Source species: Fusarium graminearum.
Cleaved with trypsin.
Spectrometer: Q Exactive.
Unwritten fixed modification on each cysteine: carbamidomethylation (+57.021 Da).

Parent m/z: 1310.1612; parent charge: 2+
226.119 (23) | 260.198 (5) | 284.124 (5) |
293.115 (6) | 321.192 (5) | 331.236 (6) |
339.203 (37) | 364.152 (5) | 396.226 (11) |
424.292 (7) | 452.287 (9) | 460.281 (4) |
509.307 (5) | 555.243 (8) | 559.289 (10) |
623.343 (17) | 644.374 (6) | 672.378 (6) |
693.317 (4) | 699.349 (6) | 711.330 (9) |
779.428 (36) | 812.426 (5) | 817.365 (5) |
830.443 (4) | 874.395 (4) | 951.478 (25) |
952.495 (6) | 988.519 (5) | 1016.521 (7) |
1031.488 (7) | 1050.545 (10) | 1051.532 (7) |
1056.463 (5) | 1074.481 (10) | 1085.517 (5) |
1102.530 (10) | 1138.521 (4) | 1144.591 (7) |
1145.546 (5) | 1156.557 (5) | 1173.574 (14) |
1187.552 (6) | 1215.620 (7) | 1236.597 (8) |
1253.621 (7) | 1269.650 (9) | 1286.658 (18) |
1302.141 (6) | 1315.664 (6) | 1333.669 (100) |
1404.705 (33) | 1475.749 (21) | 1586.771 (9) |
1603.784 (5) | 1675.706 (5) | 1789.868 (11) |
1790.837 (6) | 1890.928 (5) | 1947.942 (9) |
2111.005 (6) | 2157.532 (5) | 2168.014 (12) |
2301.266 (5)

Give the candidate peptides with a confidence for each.
IPQIGYGTWQAAPGEVGN[+0.9840]GVYEALK, 98%

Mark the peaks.
260.20 -> y(2) | 331.24 -> y(3) | 460.28 -> y(4) | 623.34 -> y(5) | 779.43 -> y(7) | 951.48 -> y(9) | 1050.55 -> y(10) | 1236.60 -> y(12) | 1333.67 -> y(13) | 1404.71 -> y(14) | 1475.75 -> y(15) | 1603.78 -> y(16) | 1789.87 -> y(17) | 1890.93 -> y(18) | 1947.94 -> y(19) | 2111.01 -> y(20) | 2168.01 -> y(21) | 1253.62 -> y(24)²⁺ | 339.20 -> b(3) | 452.29 -> b(4) | 509.31 -> b(5) | 672.38 -> b(6) | 830.44 -> b(8) | 1016.52 -> b(9) | 1144.59 -> b(10) | 1215.62 -> b(11) | 1286.66 -> b(12) | 1315.66 -> y(13)-H2O | 1586.77 -> y(16)-NH3 | 321.19 -> b(3)-H2O | 812.43 -> b(8)-H2O | 1269.65 -> b(12)-NH3 | 424.29 -> a(4) | 644.37 -> a(6) | 226.12 -> PQ internal | 284.12 -> PGE internal | 293.12 -> YE internal | 364.15 -> YEA internal | 396.23 -> PQIG internal | 555.24 -> PGEVGN[+0.9840] internal | 559.29 -> PQIGY internal

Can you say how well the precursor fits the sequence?
Compared with the calculated m/z (1310.1581), the error amounts to +2.4 ppm.